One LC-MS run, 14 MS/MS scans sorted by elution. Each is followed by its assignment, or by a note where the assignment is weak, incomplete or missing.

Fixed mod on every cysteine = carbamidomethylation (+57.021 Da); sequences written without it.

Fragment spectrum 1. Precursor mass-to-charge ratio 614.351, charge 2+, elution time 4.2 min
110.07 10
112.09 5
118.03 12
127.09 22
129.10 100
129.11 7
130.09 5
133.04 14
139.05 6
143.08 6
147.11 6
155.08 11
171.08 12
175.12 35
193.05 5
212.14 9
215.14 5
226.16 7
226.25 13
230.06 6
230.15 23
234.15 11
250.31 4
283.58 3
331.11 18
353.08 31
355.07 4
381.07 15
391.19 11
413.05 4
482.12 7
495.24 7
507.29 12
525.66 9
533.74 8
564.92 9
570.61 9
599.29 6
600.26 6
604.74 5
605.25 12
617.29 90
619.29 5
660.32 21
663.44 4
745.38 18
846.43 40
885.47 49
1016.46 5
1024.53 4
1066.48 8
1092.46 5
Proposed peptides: unassigned
Precursor neutral mass: 1226.687 Da

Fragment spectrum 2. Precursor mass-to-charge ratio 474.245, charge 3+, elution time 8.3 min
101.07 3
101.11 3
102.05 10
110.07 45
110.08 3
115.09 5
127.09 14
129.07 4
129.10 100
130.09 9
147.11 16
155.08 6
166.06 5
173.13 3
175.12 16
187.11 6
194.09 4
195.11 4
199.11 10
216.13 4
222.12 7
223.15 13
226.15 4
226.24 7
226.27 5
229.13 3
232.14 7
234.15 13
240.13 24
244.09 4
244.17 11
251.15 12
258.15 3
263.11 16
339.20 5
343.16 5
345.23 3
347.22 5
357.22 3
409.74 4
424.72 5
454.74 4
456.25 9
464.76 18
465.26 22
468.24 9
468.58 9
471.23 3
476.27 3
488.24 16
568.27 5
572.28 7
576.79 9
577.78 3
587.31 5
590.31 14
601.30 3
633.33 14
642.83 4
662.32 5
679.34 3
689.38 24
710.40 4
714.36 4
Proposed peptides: unassigned
Precursor neutral mass: 1419.713 Da

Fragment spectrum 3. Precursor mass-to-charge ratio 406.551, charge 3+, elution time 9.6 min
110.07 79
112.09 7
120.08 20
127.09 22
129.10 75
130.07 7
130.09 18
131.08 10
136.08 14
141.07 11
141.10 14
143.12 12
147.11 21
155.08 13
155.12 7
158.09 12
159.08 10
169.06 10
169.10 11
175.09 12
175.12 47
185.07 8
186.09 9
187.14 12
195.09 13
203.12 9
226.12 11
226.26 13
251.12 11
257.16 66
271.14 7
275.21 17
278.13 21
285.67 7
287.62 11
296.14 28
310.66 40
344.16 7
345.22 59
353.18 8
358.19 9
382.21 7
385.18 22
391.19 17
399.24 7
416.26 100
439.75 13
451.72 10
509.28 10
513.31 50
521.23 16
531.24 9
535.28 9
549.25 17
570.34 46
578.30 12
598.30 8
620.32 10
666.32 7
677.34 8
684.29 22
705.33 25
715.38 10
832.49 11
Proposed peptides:
  LYWQGGPALGR: leaning
Precursor neutral mass: 1216.631 Da
Explained peaks: {"imm(R-NH3)": 112.09, "imm(Y)": 136.08, "y1-NH3": 158.09, "y1": 175.12, "internal GPA": 226.12, "y5++": 257.16, "y6++": 285.67, "y3": 345.22, "y4-NH3": 399.24, "y4": 416.26, "y5": 513.31, "y6": 570.34, "a6": 677.34, "b6": 705.33}

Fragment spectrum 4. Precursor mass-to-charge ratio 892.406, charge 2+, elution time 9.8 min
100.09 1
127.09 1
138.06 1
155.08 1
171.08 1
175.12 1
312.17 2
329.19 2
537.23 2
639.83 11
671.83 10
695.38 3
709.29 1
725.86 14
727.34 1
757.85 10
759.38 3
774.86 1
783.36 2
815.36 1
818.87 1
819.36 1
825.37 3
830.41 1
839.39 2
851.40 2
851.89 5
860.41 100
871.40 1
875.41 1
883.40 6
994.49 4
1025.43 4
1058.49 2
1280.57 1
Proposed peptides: none found
Precursor neutral mass: 1782.797 Da

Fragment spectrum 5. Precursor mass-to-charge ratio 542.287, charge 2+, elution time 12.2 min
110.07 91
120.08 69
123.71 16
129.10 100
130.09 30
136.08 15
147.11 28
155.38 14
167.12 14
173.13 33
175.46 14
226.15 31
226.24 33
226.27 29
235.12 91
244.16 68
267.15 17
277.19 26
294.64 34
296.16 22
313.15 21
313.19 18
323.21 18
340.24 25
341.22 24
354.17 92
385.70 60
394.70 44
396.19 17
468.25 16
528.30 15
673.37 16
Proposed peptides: no peptide assigned
Precursor neutral mass: 1082.559 Da

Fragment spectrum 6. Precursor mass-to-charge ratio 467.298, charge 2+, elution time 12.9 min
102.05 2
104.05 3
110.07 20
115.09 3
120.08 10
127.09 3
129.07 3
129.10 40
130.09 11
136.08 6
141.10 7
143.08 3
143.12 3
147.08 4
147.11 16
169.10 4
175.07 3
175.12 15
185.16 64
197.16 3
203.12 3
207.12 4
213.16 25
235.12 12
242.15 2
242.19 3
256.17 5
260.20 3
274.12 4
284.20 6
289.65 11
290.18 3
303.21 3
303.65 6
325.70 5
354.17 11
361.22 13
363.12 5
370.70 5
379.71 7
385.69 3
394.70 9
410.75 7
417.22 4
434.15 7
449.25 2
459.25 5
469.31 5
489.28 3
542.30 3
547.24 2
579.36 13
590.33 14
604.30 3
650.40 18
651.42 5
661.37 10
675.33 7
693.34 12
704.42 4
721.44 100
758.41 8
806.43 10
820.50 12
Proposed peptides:
  LVAALYKR: fairly confident
PTMs: none
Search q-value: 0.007
Taxon: Homo sapiens
Precursor neutral mass: 932.581 Da
Explained peaks: {"internal AA-CO": 115.09, "imm(Y)": 136.08, "internal AA": 143.08, "y1": 175.12, "a2": 185.16, "b2": 213.16, "internal VAA": 242.15, "internal AAL": 256.17, "b3": 284.20, "y4++": 290.18, "y2": 303.21, "y5++": 325.70, "y6++": 361.22, "y7++": 410.75, "y3-NH3": 449.25, "y4": 579.36, "y5": 650.40, "y6": 721.44, "y7": 820.50}
Likely also present: KLCMAALK, 2+, precursor 467.76. Ions: y1 147.11, b2 242.19, y2 260.20, b5 604.30, b6 675.33, y6 693.34, y7 806.43

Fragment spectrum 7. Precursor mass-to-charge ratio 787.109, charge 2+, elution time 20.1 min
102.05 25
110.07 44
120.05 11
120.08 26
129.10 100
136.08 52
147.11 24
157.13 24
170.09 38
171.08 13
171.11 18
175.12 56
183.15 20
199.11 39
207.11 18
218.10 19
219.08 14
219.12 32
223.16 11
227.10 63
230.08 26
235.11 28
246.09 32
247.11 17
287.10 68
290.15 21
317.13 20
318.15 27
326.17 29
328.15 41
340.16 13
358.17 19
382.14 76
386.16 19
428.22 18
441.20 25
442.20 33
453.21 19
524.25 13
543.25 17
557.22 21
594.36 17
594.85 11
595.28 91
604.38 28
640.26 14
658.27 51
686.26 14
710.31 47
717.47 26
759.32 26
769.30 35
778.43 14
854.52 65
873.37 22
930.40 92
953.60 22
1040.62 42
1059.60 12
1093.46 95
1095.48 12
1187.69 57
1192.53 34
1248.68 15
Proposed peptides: unassigned
Precursor neutral mass: 1572.203 Da
A peptide near this m/z would explain some peaks: DNGVFSVHITSLRK, 2+, precursor 786.93. Ions: y1 147.11, b2 230.08, b3 287.10, y5 604.38, y6 717.47, y7 854.52, y9 1040.62, y10 1187.69

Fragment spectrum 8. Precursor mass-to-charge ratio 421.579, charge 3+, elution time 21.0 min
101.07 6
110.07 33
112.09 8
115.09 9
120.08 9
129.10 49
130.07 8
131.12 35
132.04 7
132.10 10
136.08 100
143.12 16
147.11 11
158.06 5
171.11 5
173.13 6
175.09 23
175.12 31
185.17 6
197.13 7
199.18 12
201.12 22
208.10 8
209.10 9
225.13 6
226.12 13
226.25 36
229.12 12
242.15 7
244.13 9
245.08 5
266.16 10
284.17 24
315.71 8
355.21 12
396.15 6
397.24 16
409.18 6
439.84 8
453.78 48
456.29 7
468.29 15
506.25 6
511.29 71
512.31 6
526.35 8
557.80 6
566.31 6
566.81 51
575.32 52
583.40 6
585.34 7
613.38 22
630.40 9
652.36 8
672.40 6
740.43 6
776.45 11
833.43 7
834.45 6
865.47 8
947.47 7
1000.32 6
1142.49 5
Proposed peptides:
  LQDLYSIVRR: confident
PTMs: none
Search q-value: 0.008
Taxon: Homo sapiens
Precursor neutral mass: 1261.715 Da
Explained peaks: {"imm(Q)": 101.07, "imm(R-NH3)": 112.09, "imm(Y)": 136.08, "internal SI-CO": 173.13, "y1": 175.12, "internal SI": 201.12, "b2-NH3": 225.13, "internal DL": 229.12, "b2": 242.15, "y5++": 315.71, "y6++": 397.24, "y7++": 453.78, "y8++": 511.29, "y4-NH3": 526.35, "y9-H2O++": 566.31, "y9-NH3++": 566.81, "y9++": 575.32, "y5-NH3": 613.38, "y5": 630.40, "y6-NH3": 776.45, "b7": 833.43}

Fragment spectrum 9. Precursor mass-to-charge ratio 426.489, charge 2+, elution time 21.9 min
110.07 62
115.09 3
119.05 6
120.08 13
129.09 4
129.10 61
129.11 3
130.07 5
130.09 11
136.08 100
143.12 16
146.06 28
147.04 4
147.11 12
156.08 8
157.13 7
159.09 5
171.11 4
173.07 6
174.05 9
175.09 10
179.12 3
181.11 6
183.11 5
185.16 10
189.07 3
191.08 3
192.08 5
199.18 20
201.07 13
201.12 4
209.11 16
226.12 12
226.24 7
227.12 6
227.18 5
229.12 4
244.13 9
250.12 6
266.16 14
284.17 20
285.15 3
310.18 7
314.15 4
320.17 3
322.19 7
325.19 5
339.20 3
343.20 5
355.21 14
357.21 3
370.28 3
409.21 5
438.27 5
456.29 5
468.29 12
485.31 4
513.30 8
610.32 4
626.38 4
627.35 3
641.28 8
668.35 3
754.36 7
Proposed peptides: none found
Precursor neutral mass: 850.963 Da

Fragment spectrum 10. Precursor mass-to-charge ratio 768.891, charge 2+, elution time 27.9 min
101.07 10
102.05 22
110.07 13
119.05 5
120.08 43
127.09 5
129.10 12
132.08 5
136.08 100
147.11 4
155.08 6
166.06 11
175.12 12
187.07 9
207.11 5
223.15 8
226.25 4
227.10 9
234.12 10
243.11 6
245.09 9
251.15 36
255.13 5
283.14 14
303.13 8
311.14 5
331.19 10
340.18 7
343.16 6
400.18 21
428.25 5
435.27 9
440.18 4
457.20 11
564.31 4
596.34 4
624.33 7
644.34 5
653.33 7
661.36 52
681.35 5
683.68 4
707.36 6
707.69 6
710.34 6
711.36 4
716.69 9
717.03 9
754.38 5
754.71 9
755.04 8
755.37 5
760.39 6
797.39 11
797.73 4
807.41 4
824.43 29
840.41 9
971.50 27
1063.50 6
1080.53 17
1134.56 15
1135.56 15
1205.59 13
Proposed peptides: no confident match
Precursor neutral mass: 1535.767 Da

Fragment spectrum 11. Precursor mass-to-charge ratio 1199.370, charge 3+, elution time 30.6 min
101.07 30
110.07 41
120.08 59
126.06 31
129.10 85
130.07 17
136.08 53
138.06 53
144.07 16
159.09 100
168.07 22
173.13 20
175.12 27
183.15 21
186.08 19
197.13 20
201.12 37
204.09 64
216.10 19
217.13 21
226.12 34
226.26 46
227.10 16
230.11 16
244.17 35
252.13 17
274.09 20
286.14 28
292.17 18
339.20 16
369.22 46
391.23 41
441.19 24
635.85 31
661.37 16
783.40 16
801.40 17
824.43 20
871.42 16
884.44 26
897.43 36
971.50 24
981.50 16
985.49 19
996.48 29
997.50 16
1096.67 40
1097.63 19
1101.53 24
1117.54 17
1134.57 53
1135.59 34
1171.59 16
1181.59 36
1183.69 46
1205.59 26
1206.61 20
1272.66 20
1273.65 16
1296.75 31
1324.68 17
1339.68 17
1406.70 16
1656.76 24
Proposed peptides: not identified
Precursor neutral mass: 3595.088 Da

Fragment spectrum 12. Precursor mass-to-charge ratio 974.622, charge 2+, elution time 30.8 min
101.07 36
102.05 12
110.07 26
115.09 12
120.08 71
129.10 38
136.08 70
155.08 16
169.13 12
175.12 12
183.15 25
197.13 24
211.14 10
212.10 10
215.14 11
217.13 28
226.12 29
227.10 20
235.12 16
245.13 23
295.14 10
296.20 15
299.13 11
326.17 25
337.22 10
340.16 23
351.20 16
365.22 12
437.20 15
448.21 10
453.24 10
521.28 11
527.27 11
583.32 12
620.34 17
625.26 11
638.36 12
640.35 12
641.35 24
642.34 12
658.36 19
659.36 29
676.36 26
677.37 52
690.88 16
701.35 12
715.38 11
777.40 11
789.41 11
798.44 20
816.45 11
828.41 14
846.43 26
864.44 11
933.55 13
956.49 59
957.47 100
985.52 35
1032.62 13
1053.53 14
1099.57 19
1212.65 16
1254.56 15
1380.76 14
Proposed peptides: unidentified
Precursor neutral mass: 1947.229 Da

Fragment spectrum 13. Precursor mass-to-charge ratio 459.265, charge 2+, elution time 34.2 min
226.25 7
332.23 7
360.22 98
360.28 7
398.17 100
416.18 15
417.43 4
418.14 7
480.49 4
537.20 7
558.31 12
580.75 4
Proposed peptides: none found
Precursor neutral mass: 916.515 Da

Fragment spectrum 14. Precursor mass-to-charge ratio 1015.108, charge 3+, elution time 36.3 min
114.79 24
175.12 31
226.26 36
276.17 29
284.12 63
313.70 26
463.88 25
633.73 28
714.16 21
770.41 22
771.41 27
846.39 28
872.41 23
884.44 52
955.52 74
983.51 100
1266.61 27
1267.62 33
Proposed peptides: unknown
Precursor neutral mass: 3042.302 Da

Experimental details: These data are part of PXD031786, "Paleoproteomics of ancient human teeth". Taxonomy: Homo sapiens. Proteins briefly migrated on SDS-PAGE, excised as a single band, cysteines alkylated, trypsin digested; label-free shotgun LC-MS/MS on an Orbitrap Exploris 480. Conditions of this sample: material: ancient tooth. Digest: trypsin. The instrument was Orbitrap Exploris 480.